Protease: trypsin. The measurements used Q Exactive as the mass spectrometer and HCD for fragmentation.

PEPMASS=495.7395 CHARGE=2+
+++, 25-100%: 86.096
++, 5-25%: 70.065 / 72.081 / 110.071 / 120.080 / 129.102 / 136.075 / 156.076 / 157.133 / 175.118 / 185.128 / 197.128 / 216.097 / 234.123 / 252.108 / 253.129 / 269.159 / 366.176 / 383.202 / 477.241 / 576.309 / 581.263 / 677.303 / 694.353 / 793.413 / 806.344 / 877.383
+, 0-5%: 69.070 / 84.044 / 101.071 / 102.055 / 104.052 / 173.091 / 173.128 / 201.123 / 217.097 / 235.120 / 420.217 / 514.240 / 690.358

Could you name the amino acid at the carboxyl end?
Leucine or isoleucine (L/I)

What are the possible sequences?
1) IAEYMNHL, secure

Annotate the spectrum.
ion	m/z
immonium E-18	84.04
immonium L/I	86.10
immonium E	102.06
immonium M	104.05
immonium H	110.07
immonium Y	136.08
a2	157.13
b2	185.13
int NH	252.11
y2	269.16
y3-17	366.18
y3	383.20
y4	514.24
y5	677.30
y6	806.34
y7	877.38